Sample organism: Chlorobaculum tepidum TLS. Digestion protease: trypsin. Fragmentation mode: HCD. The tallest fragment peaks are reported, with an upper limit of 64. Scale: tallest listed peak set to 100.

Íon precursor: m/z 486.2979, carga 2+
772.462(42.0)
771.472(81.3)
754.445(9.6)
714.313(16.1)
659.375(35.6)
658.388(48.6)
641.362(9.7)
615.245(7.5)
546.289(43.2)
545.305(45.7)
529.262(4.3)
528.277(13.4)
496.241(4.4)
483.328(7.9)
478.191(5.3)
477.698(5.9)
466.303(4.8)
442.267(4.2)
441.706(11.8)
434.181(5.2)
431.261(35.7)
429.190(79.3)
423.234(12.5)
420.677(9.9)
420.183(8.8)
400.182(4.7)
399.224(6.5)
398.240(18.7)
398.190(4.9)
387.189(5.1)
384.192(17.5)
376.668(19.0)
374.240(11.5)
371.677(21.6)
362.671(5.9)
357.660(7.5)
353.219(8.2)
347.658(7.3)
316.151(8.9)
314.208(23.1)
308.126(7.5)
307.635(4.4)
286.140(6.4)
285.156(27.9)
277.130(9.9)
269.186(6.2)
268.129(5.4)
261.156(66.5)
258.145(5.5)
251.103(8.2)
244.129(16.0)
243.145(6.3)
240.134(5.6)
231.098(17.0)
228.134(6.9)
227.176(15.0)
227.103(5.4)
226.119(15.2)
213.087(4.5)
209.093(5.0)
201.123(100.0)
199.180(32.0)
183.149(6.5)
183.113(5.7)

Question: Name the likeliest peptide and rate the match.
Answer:
  SILLNGINK (almost certain)

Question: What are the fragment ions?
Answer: 183.113 is b(2)-H2O, 199.180 is int IL-CO, 201.123 is b(2), 227.176 is int IL, 228.134 is int LN, 243.145 is y(2)-H2O, 244.129 is y(2)-NH3, 261.156 is y(2), 285.156 is int LNG, 314.208 is b(3), 374.240 is y(3), 398.240 is int LLNG, 431.261 is y(4), 528.277 is y(5)-NH3, 545.305 is y(5), 641.362 is y(6)-NH3, 658.388 is y(6), 754.445 is y(7)-NH3, 771.472 is y(7)

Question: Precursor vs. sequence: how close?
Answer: The calculated m/z equals 486.2978; accordingly, the error equals +0.1 ppm.

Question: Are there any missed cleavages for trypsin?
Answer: Zero missed sites.

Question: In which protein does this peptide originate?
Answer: Enolase 1 (eno1, Q8KB35), residues 320 to 328.

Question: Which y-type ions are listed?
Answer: y2, y3, y4, y5, y6 and y7.